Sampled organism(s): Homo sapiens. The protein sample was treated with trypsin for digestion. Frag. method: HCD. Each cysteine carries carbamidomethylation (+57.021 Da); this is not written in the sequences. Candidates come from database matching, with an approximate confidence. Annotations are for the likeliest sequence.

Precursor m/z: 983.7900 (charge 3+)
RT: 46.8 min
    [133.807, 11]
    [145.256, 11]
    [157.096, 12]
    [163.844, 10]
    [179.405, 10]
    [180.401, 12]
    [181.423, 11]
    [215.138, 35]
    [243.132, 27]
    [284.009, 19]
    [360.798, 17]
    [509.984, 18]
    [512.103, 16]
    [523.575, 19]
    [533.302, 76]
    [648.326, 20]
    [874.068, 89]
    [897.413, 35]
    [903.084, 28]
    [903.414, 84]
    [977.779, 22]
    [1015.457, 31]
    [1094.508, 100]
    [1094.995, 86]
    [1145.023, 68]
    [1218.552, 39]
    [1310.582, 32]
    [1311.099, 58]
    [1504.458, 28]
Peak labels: y5 = 533.302, y6 = 648.326, y19^2 = 1015.457, y21^2 = 1094.508, y22^2 = 1145.023, y23^2 = 1218.552, y25^2 = 1310.582, y25^3 = 874.068, b2 = 243.132, a2 = 215.138, p-H2O^3 = 977.779
Peptide: LESPSFTGTGDTEIAHATEDLEN[+0.9840]NGSKK - 70%; LESPSFTGTGDTEIAHATEDLENN[+0.9840]GSKK - 20%
Same sequence; the site is what is uncertain.
Source protein: RNA cytosine C(5)-methyltransferase NSUN2 (NSUN2, Q08J23); Taxon: Homo sapiens; Observed mass: 2948.348 Da